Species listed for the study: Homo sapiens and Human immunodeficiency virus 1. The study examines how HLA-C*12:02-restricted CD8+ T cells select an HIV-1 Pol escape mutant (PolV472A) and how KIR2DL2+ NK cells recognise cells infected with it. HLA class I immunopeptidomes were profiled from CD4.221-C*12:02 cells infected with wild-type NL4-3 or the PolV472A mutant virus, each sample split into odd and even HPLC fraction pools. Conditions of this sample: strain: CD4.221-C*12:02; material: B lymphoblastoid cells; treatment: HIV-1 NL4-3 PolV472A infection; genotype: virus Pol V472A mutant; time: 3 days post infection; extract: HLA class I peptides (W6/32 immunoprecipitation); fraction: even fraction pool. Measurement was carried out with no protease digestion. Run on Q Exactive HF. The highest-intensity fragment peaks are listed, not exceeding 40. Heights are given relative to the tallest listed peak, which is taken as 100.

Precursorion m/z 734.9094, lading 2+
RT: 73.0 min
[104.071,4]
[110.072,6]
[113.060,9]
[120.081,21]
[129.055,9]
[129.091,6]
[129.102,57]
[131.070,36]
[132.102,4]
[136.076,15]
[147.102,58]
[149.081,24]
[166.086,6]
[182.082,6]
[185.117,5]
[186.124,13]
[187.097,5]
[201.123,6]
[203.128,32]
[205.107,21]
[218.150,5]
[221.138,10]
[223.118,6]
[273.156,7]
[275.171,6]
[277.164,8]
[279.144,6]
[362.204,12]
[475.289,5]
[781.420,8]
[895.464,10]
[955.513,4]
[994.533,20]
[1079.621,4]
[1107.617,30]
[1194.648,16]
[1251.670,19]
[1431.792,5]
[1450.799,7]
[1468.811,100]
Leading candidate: [Gln->pyro-Glu]-QVTRALENVLSGKA 0.90
PTMs: cyclisation to pyroglutamate on the N-terminus
Calculated mass: 1467.8045 Da
Precursor mass error: -0.2 ppm
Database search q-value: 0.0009
From protein: NADH dehydrogenase [ubiquinone] 1 alpha subcomplex subunit 2 (NDUFA2, O43678)
Location: 86-99
Identified fragments: 218.150 is y(2), 275.171 is y(3), 362.204 is y(4), 475.289 is y(5), 781.420 is b(7), 895.464 is b(8), 994.533 is b(9), 1107.617 is b(10), 1194.648 is b(11), 1251.670 is b(12), 201.123 is y(2)-NH3, 1079.621 is a(10), 1468.811 is parent, 273.156 is int. SGK